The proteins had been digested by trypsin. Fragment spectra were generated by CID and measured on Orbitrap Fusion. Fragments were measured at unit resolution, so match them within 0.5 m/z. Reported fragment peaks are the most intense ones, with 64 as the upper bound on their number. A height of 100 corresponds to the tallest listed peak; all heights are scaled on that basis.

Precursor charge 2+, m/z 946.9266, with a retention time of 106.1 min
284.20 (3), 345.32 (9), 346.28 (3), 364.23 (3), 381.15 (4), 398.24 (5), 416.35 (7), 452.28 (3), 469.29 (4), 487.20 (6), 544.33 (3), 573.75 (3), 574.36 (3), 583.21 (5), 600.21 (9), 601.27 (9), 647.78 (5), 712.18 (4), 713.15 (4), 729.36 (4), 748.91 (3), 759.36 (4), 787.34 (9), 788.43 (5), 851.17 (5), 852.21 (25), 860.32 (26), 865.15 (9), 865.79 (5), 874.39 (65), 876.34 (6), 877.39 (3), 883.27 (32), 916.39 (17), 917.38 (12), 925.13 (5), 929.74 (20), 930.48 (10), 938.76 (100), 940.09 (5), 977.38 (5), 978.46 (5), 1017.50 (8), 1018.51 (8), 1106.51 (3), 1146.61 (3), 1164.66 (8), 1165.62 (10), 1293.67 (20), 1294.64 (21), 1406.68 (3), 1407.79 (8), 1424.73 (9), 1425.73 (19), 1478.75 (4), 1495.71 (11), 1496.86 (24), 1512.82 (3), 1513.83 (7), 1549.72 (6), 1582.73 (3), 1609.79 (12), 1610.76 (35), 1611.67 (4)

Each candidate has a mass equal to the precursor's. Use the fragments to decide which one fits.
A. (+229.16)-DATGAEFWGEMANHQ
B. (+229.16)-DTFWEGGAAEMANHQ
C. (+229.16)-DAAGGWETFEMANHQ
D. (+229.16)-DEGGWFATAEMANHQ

(+229.16)-DAAGGWETFEMANHQ, labeled C. The b and y ions that match come to 14 for A, 11 for B, 22 for C and 12 for D.

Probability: 99%
Fragment annotation: y2 284.20, y5 600.21, y6 729.36, y7 876.34, y8 977.38, y9 1106.51, b1 345.32, b2 416.35, b3 487.20, b4 544.33, b6 787.34, b7 916.39, b8 1017.50, b9 1164.66, b10 1293.67, b11 1424.73, b12 1495.71, b13 1609.79, y3-NH3 381.15, y4-NH3 452.28, y6-NH3 712.18, b9-H2O 1146.61, b14-H2O^2 865.15, a6 759.36, parent-NH3^2 938.76, b6 iso1 788.43, y7 iso1 877.39, b7 iso1 917.38